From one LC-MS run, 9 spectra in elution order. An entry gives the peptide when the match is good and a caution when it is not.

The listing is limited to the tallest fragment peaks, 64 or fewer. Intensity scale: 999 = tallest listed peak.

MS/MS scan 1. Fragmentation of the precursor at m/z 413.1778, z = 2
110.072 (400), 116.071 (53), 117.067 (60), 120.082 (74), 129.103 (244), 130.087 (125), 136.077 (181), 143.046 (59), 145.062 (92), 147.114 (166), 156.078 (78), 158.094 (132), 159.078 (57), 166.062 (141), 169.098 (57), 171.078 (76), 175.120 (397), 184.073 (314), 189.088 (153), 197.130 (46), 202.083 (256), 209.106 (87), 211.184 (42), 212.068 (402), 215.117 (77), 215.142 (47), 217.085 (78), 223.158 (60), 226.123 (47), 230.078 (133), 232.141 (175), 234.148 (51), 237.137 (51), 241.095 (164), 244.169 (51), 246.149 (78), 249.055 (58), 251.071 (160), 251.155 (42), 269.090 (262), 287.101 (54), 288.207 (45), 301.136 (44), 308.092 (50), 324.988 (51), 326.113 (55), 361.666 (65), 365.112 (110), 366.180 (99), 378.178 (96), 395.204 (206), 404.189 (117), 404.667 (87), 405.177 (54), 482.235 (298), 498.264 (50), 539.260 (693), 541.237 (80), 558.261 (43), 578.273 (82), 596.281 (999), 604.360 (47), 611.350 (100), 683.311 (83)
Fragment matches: 175.120 [y1 +R], 232.141 [y2 +G], 395.204 [y3 +Y], 482.235 [y4 +S], 539.260 [y5 +G], 596.281 [y6 +G], 683.311 [y7 +S], 143.046 [b2 +[Formyl]-GG], 230.078 [b3 +S], 287.101 [b4 +G], 158.094 [y1-NH3], 215.117 [y2-NH3], 378.178 [y3-NH3], 578.273 [y6-H2O], 361.666 [y8-H2O++], 212.068 [b3-H2O], 269.090 [b4-H2O], 326.113 [b5-H2O], 202.083 [a3], 404.667 [parent-NH3++], 117.067 [GS-CO internal], 145.062 [GS internal], 136.077 [imm(Y)]
Leading candidate: [Formyl]-GGSGGSYGR
ID confidence: 90%

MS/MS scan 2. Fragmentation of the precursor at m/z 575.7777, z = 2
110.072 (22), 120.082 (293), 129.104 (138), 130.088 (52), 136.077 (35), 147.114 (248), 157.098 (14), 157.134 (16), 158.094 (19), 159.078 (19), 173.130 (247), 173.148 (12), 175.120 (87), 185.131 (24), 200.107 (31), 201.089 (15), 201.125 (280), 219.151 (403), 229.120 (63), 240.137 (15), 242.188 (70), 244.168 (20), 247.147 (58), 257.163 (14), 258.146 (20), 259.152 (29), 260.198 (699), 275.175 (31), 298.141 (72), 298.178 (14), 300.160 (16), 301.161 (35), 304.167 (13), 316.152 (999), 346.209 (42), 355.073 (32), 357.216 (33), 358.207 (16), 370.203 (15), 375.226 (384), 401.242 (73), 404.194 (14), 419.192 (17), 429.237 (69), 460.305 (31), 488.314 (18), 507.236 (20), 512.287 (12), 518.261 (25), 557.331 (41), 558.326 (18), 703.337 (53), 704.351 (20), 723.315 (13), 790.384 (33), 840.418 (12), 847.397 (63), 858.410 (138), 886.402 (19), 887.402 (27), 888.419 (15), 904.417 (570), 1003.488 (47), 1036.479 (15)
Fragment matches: 175.120 [y1 +R], 419.192 [y3 +S[Formyl]E], 518.261 [y4 +V], 703.337 [y6 +GQ], 790.384 [y7 +S], 904.417 [y9 +GG], 1003.488 [y10 +V], 247.147 [b2 +FV], 304.167 [b3 +G], 847.397 [b9], 158.094 [y1-NH3], 886.402 [y9-H2O], 887.402 [y9-NH3], 219.151 [a2], 120.082 [imm(F)]
Leading candidate: FVGGSGQVS[Formyl]ER
ID confidence: 85%

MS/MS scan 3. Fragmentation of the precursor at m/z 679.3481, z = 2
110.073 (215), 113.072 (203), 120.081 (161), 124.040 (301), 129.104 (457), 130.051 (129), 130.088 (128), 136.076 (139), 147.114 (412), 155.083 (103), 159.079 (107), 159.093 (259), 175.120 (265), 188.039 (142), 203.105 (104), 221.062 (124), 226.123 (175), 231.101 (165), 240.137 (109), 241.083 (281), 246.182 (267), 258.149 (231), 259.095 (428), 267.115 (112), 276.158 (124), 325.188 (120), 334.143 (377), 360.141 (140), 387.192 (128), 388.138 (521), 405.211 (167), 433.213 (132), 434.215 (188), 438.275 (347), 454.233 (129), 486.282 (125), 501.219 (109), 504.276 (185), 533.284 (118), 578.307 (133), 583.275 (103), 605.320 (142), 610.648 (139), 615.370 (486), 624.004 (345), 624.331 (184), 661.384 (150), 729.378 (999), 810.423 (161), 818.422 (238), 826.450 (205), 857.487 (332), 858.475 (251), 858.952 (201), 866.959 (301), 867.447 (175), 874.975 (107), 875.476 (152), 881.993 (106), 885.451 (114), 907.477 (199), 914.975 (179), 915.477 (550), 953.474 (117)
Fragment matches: 147.114 [y1 +K], 276.158 [y2 +E], 504.276 [y4 +VE], 729.378 [y6 +PQ], 857.487 [y7 +K], 130.051 [b1 +[Formyl]-T], 259.095 [b2 +E], 388.138 [b3 +E], 501.219 [b4 +L], 129.104 [y1-H2O], 130.088 [y1-NH3], 258.149 [y2-H2O], 387.192 [y3-H2O], 241.083 [b2-H2O], 231.101 [a2], 360.141 [a3], 325.188 [PQV internal], 454.233 [PQVE internal], 583.275 [PQVEE internal]
Leading candidate: [Formyl]-TEELKPQVEEK
ID confidence: 90%

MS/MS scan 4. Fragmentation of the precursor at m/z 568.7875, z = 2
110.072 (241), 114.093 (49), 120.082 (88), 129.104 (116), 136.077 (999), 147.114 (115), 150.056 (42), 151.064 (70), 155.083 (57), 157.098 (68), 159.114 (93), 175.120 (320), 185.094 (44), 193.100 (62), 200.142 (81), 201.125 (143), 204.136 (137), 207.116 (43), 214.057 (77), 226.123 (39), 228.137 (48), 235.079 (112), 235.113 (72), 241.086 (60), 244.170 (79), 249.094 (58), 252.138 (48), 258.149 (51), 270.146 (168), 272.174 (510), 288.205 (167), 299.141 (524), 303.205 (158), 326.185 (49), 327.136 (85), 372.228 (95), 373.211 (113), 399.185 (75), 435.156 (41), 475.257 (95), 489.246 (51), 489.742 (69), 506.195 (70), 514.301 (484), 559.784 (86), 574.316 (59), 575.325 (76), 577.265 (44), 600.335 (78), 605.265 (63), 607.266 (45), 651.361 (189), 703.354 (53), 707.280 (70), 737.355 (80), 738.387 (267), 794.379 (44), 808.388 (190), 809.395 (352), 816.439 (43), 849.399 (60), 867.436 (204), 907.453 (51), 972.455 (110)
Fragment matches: 175.120 [y1 +R], 288.205 [y2 +L], 514.301 [y4 +PE], 651.361 [y5 +H], 326.185 [y5++], 738.387 [y6 +S], 867.436 [y7 +E], 270.146 [b2 +[Formyl]-IQ], 399.185 [b3 +E], 489.246 [y8-H2O++], 489.742 [y8-NH3++], 252.138 [b2-H2O], 605.265 [b5-H2O], 114.093 [a1], 559.784 [parent-H2O++], 110.072 [imm(H)]
Leading candidate: [Formyl]-IQESHPELR
ID confidence: 90%

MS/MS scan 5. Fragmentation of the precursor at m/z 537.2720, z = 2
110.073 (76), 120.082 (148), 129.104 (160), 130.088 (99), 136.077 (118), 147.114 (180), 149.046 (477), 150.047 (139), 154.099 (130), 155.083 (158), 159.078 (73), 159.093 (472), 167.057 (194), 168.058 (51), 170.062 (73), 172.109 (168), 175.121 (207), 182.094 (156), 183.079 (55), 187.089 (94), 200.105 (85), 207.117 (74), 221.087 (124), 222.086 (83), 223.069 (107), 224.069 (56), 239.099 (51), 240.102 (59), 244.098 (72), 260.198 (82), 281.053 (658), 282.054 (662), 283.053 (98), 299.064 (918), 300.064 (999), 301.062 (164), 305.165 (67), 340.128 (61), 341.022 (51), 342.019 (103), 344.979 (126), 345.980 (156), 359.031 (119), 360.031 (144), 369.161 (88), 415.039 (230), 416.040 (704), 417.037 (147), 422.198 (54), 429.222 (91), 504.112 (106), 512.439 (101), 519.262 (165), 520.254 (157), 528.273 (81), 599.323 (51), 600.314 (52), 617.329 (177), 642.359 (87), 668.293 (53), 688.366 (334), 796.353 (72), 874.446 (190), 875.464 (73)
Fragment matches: 147.114 [y1 +K], 260.198 [y2 +L], 617.329 [y5 +S[Formyl]NQ], 688.366 [y6 +A], 874.446 [y7 +W], 200.105 [b2 +QA], 129.104 [y1-H2O], 130.088 [y1-NH3], 599.323 [y5-H2O], 182.094 [b2-H2O], 183.079 [b2-NH3], 369.161 [b3-NH3], 172.109 [a2], 528.273 [parent-H2O++], 159.093 [imm(W)]
Leading candidate: QAWAS[Formyl]NQLK
ID confidence: 85%

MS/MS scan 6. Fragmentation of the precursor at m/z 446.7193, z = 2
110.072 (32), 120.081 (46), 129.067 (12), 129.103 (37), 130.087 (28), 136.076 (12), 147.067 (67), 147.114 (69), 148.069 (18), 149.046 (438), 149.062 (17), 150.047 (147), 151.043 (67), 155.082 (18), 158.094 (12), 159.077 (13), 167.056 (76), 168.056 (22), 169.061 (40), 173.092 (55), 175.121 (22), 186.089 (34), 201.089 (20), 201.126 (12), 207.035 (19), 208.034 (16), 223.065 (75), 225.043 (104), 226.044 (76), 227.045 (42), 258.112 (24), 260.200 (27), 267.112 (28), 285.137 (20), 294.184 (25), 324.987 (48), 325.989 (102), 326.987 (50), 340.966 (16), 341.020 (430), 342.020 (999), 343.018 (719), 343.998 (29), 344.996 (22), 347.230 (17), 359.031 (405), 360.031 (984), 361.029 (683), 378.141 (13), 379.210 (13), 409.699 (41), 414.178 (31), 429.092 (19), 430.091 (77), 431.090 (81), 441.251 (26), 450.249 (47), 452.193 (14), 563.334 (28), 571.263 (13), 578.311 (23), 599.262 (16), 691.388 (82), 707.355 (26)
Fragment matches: 147.114 [y1 +K], 294.184 [y2 +F], 441.251 [y3 +F], 578.311 [y4 +H], 707.355 [y5 +E], 186.089 [b2 +GQ], 452.193 [b4 +EH], 599.262 [b5 +F], 129.103 [y1-H2O], 130.087 [y1-NH3], 409.699 [y6-NH3++], 169.061 [b2-NH3], 158.094 [a2], 571.263 [a5], 110.072 [imm(H)], 120.081 [imm(F)]
Leading candidate: GQEHFFK
ID confidence: 60%

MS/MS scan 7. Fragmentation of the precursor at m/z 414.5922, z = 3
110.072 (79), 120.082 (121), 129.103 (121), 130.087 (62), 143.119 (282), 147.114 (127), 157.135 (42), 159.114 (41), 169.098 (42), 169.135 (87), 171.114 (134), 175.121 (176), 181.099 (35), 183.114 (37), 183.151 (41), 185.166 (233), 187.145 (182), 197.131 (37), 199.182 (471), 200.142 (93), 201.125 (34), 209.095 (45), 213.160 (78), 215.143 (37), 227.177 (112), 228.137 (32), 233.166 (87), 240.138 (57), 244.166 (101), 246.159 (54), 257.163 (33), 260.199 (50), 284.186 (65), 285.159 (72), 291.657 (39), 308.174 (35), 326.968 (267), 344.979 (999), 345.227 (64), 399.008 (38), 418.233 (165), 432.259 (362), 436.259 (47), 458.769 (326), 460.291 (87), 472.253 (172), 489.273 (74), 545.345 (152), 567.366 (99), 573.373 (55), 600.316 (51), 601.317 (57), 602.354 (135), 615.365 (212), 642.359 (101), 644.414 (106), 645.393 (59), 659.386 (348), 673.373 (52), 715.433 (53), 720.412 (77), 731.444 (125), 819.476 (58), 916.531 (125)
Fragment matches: 147.114 [y1 +K], 244.166 [y2 +P], 720.412 [y5 +K[Carbamidomethyl]QY], 819.476 [y6 +V], 916.531 [y7 +P], 458.769 [y7++], 213.160 [b2 +VL], 129.103 [y1-H2O], 130.087 [y1-NH3], 185.166 [a2]
Leading candidate: VLIPVK[Carbamidomethyl]QYPK
ID confidence: 70%

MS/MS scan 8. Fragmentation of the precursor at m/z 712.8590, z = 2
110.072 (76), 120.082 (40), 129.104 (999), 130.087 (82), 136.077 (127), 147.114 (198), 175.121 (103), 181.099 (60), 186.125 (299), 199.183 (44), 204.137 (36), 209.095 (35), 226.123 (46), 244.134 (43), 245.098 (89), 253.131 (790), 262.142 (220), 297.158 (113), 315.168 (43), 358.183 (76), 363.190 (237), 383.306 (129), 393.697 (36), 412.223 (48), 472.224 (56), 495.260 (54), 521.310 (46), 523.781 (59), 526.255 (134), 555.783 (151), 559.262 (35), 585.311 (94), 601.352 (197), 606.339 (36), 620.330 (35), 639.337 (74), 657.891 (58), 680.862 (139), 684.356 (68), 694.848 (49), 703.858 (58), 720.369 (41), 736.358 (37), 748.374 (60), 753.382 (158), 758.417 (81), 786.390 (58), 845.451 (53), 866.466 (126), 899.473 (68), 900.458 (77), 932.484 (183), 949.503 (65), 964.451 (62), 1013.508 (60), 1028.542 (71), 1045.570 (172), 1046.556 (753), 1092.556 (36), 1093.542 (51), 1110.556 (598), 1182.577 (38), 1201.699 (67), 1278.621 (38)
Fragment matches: 147.114 [y1 +K], 262.142 [y2 +D], 363.190 [y3 +T], 526.255 [y4 +Y], 639.337 [y5 +L], 753.382 [y6 +N], 866.466 [y7 +I], 1013.508 [y8 +M[Oxidation]], 1110.556 [y9 +P], 555.783 [y9++], 315.168 [b3 +[Formyl]-TGK], 412.223 [b4 +P], 559.262 [b5 +M[Oxidation]], 786.390 [b7 +IN], 393.697 [b7++], 899.473 [b8 +L], 1278.621 [b11 +YTD], 129.104 [y1-H2O], 130.087 [y1-NH3], 244.134 [y2-H2O], 736.358 [y6-NH3], 949.503 [y8-CH4SO], 1046.556 [y9-CH4SO], 1092.556 [y9-H2O], 1093.542 [y9-NH3], 523.781 [y9-CH4SO++], 297.158 [b3-H2O], 495.260 [b5-CH4SO], 680.862 [parent-CH4SO++], 703.858 [parent-H2O++], 358.183 [PM[Oxidation]I internal], 472.224 [PM[Oxidation]IN internal], 585.311 [PM[Oxidation]INL internal], 748.374 [PM[Oxidation]INLY internal], 136.077 [imm(Y)]
Leading candidate: [Formyl]-TGKPM[Oxidation]INLYTDK
ID confidence: 85%

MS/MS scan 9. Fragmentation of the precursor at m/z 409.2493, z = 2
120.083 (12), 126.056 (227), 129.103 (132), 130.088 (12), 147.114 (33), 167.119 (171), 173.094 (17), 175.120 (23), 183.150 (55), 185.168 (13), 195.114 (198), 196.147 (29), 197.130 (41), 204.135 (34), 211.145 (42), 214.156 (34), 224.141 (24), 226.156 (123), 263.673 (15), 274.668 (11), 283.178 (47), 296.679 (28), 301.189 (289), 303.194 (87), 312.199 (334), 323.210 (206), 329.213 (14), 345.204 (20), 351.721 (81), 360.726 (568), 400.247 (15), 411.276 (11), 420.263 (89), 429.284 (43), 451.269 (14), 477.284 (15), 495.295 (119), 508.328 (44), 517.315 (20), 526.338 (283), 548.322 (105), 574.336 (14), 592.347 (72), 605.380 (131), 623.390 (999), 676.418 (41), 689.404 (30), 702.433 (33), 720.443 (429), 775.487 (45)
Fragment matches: 147.114 [y1 +K], 204.135 [y2 +G], 301.189 [y3 +P], 429.284 [y4 +K], 526.338 [y5 +P], 263.673 [y5++], 623.390 [y6 +P], 312.199 [y6++], 720.443 [y7 +P], 360.726 [y7++], 195.114 [b2 +PP], 517.315 [b5 +PPK], 129.103 [y1-H2O], 130.088 [y1-NH3], 283.178 [y3-H2O], 411.276 [y4-H2O], 167.119 [a2], 400.247 [parent-H2O++], 226.156 [PK internal], 323.210 [PPK internal], 420.263 [PPPK internal], 477.284 [PPKPG internal], 574.336 [PPPKPG internal]
Leading candidate: PPPPKPGK
ID confidence: 99%

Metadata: The sample was sourced from Homo sapiens. The study asks how VSTM2L regulates ferroptosis in prostate cancer cells through VDAC1. Flag-tagged VDAC1 or VSTM2L was immunoprecipitated from overexpressing LNCaP cells and co-precipitated proteins were identified by mass spectrometry. Anti-Flag immunoprecipitation with protein A/G agarose from LNCaP lysates, SDS-PAGE, Coomassie staining, excision of differential bands, in-gel digestion; LC-MS/MS on Q Exactive HF. Experimental condition: strain: LNCaP; material: cells; health: prostate cancer; genotype: overexpression of Flag-VDAC1; treatment: anti-Flag pull-down of VDAC1; extract: anti-Flag immunoprecipitate, gel bands. Digestion of the proteins employed trypsin. Instrument: Q Exactive HF, HCD.